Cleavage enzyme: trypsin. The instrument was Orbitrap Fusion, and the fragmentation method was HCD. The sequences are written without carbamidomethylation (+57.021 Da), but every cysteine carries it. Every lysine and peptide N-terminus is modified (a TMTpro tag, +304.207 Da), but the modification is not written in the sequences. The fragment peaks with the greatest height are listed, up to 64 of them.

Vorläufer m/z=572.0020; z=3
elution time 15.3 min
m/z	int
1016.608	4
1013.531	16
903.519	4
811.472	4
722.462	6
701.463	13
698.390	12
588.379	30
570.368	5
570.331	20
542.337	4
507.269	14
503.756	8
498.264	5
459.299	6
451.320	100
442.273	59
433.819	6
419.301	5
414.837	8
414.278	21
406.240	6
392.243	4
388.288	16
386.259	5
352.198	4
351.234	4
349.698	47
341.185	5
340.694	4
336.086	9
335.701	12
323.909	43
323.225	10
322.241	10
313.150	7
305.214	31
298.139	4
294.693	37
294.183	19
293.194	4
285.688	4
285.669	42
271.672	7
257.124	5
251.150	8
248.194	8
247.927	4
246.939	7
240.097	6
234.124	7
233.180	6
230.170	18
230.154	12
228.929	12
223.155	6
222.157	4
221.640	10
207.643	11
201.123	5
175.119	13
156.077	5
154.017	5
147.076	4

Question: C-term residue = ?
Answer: It is lysine (K).

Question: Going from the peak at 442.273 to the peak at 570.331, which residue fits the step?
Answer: gap=128.058; residue=glutamine (Q); residue mass=128.059

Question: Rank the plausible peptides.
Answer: HQQLSDLHK
Certainty: very strong

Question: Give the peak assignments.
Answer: 201.123 = int LS, 221.640 = b1^2, 223.155 = int LH-CO, 251.150 = int LH, 257.124 = int QQ, 285.669 = b2^2, 294.693 = y2^2, 305.214 = intact tag, 340.694 = b3-H2O^2, 341.185 = b3-NH3^2, 349.698 = b3^2, 351.234 = y3^2, 406.240 = b4^2, 414.278 = a1, 442.273 = b1, 451.320 = y1, 498.264 = b6-H2O^2, 507.269 = b6^2, 542.337 = a2, 570.331 = b2, 570.368 = y2-H2O, 588.379 = y2, 698.390 = b3, 701.463 = y3, 811.472 = b4, 903.519 = y5, 1013.531 = b6, 1016.608 = y6